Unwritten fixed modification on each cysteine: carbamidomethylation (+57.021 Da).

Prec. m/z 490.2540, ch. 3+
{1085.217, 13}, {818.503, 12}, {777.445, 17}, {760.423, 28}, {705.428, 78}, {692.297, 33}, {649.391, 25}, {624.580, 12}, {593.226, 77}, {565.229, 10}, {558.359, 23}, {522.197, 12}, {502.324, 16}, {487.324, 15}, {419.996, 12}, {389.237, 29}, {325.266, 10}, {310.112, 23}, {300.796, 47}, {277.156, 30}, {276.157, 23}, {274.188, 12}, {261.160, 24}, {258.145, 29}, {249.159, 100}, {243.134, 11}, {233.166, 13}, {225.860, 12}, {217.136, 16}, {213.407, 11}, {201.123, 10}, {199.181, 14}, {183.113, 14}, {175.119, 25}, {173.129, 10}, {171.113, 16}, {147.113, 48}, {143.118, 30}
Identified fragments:
* 147.113 = y1 +K
* 276.157 = y2 +E
* 389.237 = y3 +L
* 502.324 = y4 +L
* 649.391 = y5 +F
* 777.445 = y6 +Q
* 310.112 = b3 +N[+0.9840]GH
* 522.197 = b5 +PD
* 593.226 = b6 +A
* 692.297 = b7 +V
* 258.145 = y2-18
* 760.423 = y6-17
Rank 1: N[+0.9840]GHPDAVQFLLEK
Confidence in the match: 0.95
Could also be: -
Chemical formula: C66H101N17O21 | Precursor error: +3.0 ppm | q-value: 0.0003 | Source protein: NAD-capped RNA hydrolase NUDT12 (Nudt12, A6JR91) | Taxon: Rattus norvegicus | Measured neutral mass: 1467.740 Da

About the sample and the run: The sample analysed here came from Rattus norvegicus. Digestion was done with trypsin. Instrument: Q Exactive; fragmentation: HCD.